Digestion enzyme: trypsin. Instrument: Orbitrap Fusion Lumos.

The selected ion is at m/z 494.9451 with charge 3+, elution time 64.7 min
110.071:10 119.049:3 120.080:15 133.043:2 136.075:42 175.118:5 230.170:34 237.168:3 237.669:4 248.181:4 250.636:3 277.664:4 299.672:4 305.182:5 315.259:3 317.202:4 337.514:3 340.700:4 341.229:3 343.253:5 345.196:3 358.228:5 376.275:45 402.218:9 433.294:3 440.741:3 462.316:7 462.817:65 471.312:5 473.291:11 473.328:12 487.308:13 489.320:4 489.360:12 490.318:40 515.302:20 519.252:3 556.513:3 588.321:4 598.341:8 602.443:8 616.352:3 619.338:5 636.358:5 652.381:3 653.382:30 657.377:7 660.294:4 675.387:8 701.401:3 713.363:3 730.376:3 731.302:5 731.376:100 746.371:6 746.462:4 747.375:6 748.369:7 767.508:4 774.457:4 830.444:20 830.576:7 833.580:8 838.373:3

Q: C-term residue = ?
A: Lysine, i.e. K.

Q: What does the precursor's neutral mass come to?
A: 1481.813 Da. Working: subtract the proton mass 1.00728 from the m/z, then multiply by 3.

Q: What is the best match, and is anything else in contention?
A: [+229.1629]-DGLTDVYNK[+229.1629] [99%]

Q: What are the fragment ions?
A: 136.075 imm. Y, 230.170 intact tag, 317.202 a1+, 345.196 b1+, 376.275 y1+, 402.218 b2+, 473.291 y2-NH3+, 487.308 a3+, 490.318 y2+, 515.302 b3+, 598.341 b4-H2O+, 616.352 b4+, 636.358 y3-NH3+, 653.382 y3+, 713.363 b5-H2O+, 731.376 b5+, 830.444 b6+

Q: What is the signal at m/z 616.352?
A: m/z 616.352 is labelled b4+, which refers to the first 4 residues (DGLT), charge 1+.